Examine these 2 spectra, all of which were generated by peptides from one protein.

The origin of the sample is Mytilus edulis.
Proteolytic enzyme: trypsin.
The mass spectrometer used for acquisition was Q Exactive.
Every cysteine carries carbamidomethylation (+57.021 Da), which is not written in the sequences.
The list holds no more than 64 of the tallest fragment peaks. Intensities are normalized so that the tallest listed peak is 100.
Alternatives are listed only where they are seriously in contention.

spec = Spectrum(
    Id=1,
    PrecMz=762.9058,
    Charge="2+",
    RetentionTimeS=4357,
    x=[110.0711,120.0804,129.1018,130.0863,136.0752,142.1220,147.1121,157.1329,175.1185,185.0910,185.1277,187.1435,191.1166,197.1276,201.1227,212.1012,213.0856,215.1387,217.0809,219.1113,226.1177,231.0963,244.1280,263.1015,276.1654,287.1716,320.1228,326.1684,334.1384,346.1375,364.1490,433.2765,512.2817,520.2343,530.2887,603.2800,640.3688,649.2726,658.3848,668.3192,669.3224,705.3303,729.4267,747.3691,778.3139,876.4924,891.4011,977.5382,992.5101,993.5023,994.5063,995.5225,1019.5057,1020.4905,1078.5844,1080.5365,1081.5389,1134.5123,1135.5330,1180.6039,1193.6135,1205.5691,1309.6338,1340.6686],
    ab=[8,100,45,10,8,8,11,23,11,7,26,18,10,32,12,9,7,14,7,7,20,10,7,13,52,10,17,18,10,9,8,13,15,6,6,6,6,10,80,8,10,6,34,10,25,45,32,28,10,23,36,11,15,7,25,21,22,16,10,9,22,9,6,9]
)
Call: LAFDTTFAPQTGKK, probability 99%
Annotation: y1 (147.1121), y4 (433.2765), y6 (658.3848), y7 (729.4267), y8 (876.4924), y9 (977.5382), y10 (1078.5844), y11 (1193.6135), y12 (1340.6686), b2 (185.1277), y1-H2O (129.1018), y1-NH3 (130.0863), y6-H2O (640.3688), a2 (157.1329), internal-TGK (287.1716), internal-AFD (334.1384), internal-FDT-H2O (346.1375), internal-FDT (364.1490), internal-PQTGK (512.2817), imm F (120.0804)

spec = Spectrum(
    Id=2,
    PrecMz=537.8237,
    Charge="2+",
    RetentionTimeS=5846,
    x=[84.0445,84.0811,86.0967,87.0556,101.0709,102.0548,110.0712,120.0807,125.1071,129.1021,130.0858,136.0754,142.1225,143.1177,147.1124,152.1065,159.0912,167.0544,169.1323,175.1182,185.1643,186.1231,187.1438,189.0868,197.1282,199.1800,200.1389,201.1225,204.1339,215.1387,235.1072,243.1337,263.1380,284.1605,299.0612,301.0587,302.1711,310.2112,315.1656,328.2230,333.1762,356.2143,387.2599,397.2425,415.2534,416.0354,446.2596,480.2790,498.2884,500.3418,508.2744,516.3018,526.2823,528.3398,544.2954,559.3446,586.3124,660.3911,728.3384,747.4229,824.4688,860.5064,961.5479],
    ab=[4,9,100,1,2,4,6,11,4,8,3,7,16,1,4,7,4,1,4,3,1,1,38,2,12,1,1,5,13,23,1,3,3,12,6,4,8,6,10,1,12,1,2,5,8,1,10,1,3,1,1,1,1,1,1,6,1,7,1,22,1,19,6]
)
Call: LTLSTLIEGK, probability 99%
Annotation: y1 (147.1124), y2 (204.1339), y3 (333.1762), y4 (446.2596), y5 (559.3446), y6 (660.3911), y7 (747.4229), y8 (860.5064), y9 (961.5479), b2 (215.1387), b3 (328.2230), b4 (415.2534), b5 (516.3018), y1-H2O (129.1021), y1-NH3 (130.0858), y2-H2O (186.1231), y3-H2O (315.1656), b2-H2O (197.1282), b3-H2O (310.2112), b4-H2O (397.2425), b5-H2O (498.2884), a2 (187.1438), a4 (387.2599), internal-ST (189.0868), internal-LS (201.1225), internal-IE (243.1337), internal-TLS-H2O (284.1605), internal-TLS (302.1711), internal-LIE (356.2143), imm E-H2O (84.0445), imm K-NH3 (84.0811), imm L/I (86.0967), imm E (102.0548)

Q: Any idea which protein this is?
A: VDAC2 (MEDL_32492, A0A8S3SPQ5).

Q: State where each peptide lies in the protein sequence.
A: LAFDTTFAPQTGKK (135-148), LTLSTLIEGK (295-304).

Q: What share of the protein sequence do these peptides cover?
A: covered=24; length=321 residues; coverage=7%